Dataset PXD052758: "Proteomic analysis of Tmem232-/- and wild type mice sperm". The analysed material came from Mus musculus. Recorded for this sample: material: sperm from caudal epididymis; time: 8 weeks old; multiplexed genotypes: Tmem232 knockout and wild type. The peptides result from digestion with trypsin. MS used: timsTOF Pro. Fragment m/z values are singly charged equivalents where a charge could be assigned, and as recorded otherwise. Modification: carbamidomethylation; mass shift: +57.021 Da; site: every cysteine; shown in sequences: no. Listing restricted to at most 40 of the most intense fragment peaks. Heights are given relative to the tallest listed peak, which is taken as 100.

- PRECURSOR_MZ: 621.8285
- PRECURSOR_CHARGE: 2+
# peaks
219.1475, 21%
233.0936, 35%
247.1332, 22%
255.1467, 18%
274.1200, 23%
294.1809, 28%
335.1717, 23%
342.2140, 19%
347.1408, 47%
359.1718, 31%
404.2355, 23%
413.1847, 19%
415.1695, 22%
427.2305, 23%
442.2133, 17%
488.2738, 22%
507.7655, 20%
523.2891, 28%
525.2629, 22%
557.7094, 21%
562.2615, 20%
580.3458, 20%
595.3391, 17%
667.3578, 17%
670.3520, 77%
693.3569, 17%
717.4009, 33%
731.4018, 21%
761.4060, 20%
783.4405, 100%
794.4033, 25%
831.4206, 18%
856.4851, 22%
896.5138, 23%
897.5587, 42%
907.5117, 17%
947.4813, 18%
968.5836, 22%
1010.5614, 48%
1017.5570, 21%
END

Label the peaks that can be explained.
- 233.09: b2
- 294.18: y2
- 347.14: b3
- 359.17: int MNI
- 442.21: b4-H2O
- 523.29: y4
- 670.35: y5
- 783.44: y6
- 896.51: y7
- 1010.56: y8

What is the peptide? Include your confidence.
1. TMNILFTQFK	0.99

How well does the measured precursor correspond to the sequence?
Compared with the calculated m/z (621.8312), the error amounts to -4.3 ppm.